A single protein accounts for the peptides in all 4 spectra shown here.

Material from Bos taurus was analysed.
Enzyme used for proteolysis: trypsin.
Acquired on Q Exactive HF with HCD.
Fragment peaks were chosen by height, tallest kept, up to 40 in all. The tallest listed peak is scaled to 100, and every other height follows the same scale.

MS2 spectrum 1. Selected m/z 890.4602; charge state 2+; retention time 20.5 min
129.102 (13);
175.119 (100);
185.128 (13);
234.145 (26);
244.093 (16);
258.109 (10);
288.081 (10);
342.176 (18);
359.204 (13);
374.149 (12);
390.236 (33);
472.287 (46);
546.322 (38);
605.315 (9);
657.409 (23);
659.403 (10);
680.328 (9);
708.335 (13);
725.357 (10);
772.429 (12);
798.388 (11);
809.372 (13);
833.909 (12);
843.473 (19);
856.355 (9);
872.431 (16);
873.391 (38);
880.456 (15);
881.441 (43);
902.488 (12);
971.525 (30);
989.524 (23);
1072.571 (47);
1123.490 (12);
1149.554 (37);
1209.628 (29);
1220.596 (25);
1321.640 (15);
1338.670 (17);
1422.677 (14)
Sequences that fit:
- IAEQEHTQADLQQLR 0.90
Assignments: 175.119: y1, 1072.571: y9, 881.441: precursor-H2O++, 971.525: y8, 1209.628: y10, 657.409: y5, 843.473: y7, 1338.670: y11, 1321.640: y11-NH3, 708.335: b6, 809.372: b7, 185.128: b2, 833.909: y14++, 772.429: y6, 1123.490: b10, 798.388: y13++, 725.357: y12-NH3++, 258.109: internal EQ, 605.315: y10++

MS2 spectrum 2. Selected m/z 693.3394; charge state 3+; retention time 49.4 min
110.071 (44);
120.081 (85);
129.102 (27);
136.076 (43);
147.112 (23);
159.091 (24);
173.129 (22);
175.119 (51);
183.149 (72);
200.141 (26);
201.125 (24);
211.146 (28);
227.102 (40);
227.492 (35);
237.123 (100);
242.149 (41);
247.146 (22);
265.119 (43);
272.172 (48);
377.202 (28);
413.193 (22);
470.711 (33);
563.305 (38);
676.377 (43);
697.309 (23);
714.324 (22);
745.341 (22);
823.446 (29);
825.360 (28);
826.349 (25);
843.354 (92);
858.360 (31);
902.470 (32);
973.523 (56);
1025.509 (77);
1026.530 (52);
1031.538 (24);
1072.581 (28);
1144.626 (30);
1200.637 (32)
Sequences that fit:
- QFHETAEPISDFLSVTEK 0.99
Assignments: 843.354: b7, 120.081: immonium F, 1025.509: y9, 110.071: immonium H, 676.377: y6, 563.305: y5, 470.711: b8++, 823.446: y7, 377.202: y3, 825.360: b7-H2O, 129.102: y1-H2O, 826.349: b7-NH3, 147.112: y1, 714.324: b6, 413.193: b3

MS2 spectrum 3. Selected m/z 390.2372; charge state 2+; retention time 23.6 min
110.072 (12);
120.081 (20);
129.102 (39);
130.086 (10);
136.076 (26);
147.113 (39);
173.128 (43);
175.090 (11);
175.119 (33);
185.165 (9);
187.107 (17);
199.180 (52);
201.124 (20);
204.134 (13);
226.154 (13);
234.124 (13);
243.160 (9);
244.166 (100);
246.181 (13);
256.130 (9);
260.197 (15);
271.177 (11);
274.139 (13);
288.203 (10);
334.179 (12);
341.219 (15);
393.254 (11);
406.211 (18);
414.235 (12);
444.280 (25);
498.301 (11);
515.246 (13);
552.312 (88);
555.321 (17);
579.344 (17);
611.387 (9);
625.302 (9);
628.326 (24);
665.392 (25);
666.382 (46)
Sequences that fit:
- LSSVFVK 0.99
Assignments: 666.382: y6, 173.128: a2, 129.102: y1-H2O, 147.113: y1, 120.081: immonium F, 201.124: b2, 274.139: internal SSV, 246.181: y2, 334.179: internal SVF, 393.254: y3, 130.086: y1-NH3, 256.130: internal SSV-H2O

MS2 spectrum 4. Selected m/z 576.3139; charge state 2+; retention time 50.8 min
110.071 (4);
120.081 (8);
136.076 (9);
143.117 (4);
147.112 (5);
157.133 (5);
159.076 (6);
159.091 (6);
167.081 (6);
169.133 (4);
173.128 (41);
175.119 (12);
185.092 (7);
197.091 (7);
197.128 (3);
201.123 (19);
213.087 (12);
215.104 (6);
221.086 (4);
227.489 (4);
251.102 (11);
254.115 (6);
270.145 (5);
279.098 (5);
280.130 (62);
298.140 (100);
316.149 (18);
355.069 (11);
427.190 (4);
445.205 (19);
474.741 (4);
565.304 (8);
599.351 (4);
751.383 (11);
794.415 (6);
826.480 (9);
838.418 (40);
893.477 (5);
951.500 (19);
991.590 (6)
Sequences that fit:
- SLISWNYLR 0.99
Assignments: 173.128: a2, 838.418: y6, 201.123: b2, 951.500: y7, 175.119: y1, 751.383: y5, 136.076: immonium Y, 565.304: y4, 159.091: immonium W

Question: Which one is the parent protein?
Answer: Microtubule actin crosslinking factor 1 (MACF1, A0AAA9T0L5).